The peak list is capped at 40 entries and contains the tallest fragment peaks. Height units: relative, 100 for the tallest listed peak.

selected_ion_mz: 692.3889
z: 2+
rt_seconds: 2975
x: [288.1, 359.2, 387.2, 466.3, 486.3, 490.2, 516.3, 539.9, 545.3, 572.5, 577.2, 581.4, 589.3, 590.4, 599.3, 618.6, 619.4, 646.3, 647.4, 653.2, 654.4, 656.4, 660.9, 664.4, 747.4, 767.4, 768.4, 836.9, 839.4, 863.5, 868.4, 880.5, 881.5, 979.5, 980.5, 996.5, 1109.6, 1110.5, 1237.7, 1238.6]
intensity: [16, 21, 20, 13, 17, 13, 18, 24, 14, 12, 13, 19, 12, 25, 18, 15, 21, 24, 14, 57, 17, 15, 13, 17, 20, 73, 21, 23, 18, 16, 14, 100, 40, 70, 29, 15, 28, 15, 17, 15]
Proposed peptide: FGTVVLNHQIQK (near certain)
Mods: none
Elemental formula: C63H102N18O17
Theoretical neutral mass: 1382.7670 Da
Intensity explained: 70%
Bond coverage: 10 of 11
Protein match: ABC transporter ATP binding protein (mhp023, Q602C7)
Order not shown by the fragments: F1-G2
Fragment annotation:
288.1 → b3-H2O
387.2 → b4-H2O
486.3 → b5-H2O
516.3 → y4
539.9 → y9^2
589.3 → a6
590.4 → y10^2
599.3 → b6-H2O
653.2 → y5
654.4 → y5 iso1
767.4 → y6
768.4 → y6 iso1
863.5 → y7-NH3
868.4 → b8
880.5 → y7
881.5 → y7 iso1
979.5 → y8
980.5 → y8 iso1
996.5 → b9
1109.6 → b10
1110.5 → b10 iso1
1237.7 → b11
1238.6 → b11 iso1

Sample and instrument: Species in the dataset: Mesomycoplasma hyopneumoniae 232 and Mycoplasma feriruminatoris. The sample: strain: 232; material: cells; medium: Hayflick medium without glucose with 0.5% sodium pyruvate; time: 48 h growth. Digestion of the proteins employed trypsin. The peptide ions were fragmented by CID; the mass spectrometer was LTQ Orbitrap Velos. Fragments were measured at unit resolution, so match them within 0.5 m/z.